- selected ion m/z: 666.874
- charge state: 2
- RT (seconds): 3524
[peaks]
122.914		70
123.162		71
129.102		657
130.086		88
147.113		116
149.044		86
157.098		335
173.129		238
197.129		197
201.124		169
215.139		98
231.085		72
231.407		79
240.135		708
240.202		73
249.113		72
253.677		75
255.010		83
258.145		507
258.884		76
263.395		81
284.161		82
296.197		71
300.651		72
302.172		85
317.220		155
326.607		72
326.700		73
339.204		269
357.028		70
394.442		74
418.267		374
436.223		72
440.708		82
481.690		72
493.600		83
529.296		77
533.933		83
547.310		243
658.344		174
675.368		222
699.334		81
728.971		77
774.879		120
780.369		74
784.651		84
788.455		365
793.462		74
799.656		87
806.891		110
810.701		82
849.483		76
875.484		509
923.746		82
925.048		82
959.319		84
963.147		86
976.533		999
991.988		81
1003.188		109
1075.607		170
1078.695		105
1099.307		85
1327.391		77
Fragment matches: 147.113 y_1 | 317.220 y_3 | 418.267 y_4 | 547.310 y_5 | 675.368 y_6 | 788.455 y_7 | 875.484 y_8 | 976.533 y_9 | 1075.607 y_10 | 157.098 b_1 | 258.145 b_2 | 130.086 y_1-NH3 | 529.296 y_5-H2O | 658.344 y_6-NH3 | 240.135 b_2-H2O | 339.204 b_3-H2O | 129.102 a_1 | 173.129 internal TV-CO | 201.124 internal TV | 284.161 internal TVT-H2O | 302.172 internal TVT
Sequence: (carb)-LTVTSLQETGLK [very strong]
Monoisotopic mass: 1331.7296 Da
Backbone bonds with an ion: 10 of 11
Protein: Filamin-C (FLNC, Q14315)
Protein positions: 2411-2422
Neutral mass: 1331.733 Da
Order not shown by the fragments: G10-L11

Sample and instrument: Species sampled: Homo sapiens. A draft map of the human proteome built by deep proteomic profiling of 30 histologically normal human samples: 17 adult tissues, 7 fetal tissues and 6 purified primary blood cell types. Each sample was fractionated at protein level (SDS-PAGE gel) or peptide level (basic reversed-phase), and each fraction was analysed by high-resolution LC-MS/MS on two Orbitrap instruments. Sample conditions: clinical group: histologically normal; time: adult; material: esophagus; extract: basic reversed-phase peptide fractionation; method: basic reversed-phase fractionation, LTQ Orbitrap Elite; fraction: 22. Peptides were generated by digestion with trypsin. Fragmented using HCD.